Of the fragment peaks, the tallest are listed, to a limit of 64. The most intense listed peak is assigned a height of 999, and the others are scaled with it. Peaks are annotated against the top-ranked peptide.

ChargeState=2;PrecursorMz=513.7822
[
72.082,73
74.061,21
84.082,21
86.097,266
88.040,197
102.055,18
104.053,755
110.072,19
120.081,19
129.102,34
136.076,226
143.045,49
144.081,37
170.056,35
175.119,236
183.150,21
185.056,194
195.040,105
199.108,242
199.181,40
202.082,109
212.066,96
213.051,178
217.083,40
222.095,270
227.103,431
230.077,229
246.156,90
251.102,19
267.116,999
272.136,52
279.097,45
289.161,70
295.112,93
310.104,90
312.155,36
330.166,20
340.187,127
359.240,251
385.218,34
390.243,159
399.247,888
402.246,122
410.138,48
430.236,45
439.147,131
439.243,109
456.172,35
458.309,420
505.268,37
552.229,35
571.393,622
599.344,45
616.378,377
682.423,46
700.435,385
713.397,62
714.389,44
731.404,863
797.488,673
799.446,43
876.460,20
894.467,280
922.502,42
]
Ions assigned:
y1	175.119
y2	246.156
y3	359.240
y4	458.309
y5	571.393
y6	700.435
y7	797.488
y7^2	399.247
b2	230.077
b4	456.172
y6-H2O	682.423
y7-H2O^2	390.243
b2-H2O	212.066
b2-NH3	213.051
b3-NH3	310.104
b4-NH3	439.147
b5-NH3	552.229
a1	88.040
a2	202.082
prec-NH3^2	505.268
int(PE-CO)	199.108
int(PE)	227.103
int(PEL)	340.187
imm. V	72.082
imm. L/I	86.097
imm. E	102.055
Possible peptides:
#1 DNPELVLAR (99%)
Modified residues: none
Chemical formula: C44H75N13O15
Mass error: -0.7 ppm
Matched intensity: 53%
Observed mass: 1025.550 Da
Residues the ladder does not order: D1-N2
Probably co-isolated: MYDTLLNR (2+, m/z 513.26): y2 289.161, b2 295.112, y3 402.246, b3 410.138, y5 616.378, y6 731.404, y7 894.467

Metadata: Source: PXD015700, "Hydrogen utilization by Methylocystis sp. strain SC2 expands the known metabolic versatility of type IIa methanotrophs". This sample is of Methylocystis hydrogenophila origin. The sample: strain: SC2; material: cells. Enzymatic digestion was performed using trypsin. Acquisition was done on Q Exactive.